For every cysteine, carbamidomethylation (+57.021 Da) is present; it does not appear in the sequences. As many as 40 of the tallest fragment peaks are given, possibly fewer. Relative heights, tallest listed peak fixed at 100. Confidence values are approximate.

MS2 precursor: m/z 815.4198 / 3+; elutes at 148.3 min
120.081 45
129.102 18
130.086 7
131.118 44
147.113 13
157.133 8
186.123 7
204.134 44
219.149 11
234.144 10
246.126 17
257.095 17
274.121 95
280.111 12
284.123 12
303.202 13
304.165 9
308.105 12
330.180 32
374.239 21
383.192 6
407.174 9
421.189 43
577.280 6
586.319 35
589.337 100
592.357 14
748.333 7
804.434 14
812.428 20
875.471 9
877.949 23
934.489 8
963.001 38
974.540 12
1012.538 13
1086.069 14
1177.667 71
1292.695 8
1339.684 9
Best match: LCFVGLMSMIDPPRAAVPDAVGK
Posterior probability: 99%
PTMs: only the fixed ones
Formula: C108H178N28O30S3
Matched intensity: 81%
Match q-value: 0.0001
Precursor neutral mass: 2443.238 Da
Ion assignments: y12^2 = 589.337; b2 = 274.121; y12 = 1177.667; imm F = 120.081; y2 = 204.134; b3 = 421.189; y19^2 = 963.001; y6 = 586.319; y17^2 = 877.949; y4 = 374.239; y16^2 = 812.428; y1-H2O = 129.102; a2 = 246.126; internal-PPRAAV = 592.357; y21^2 = 1086.069; y1 = 147.113; y3 = 303.202; y20^2 = 1012.538; internal-CF-CO = 280.111; internal-PDA = 284.123; internal-CF = 308.105; internal-CFV = 407.174; internal-FVG = 304.165; y18^2 = 934.489; y13 = 1292.695; y2-H2O = 186.123; y1-NH3 = 130.086; internal-AVPD = 383.192; b5 = 577.280

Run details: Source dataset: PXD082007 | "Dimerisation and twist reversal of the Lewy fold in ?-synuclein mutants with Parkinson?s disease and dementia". The sample is from Homo sapiens. Experimental condition: material: brain; extract: sarkosyl-insoluble fraction; method: label-free LC-MS/MS, Q Exactive Plus. Proteolysis was carried out with trypsin. The technique used to fragment the peptides was HCD.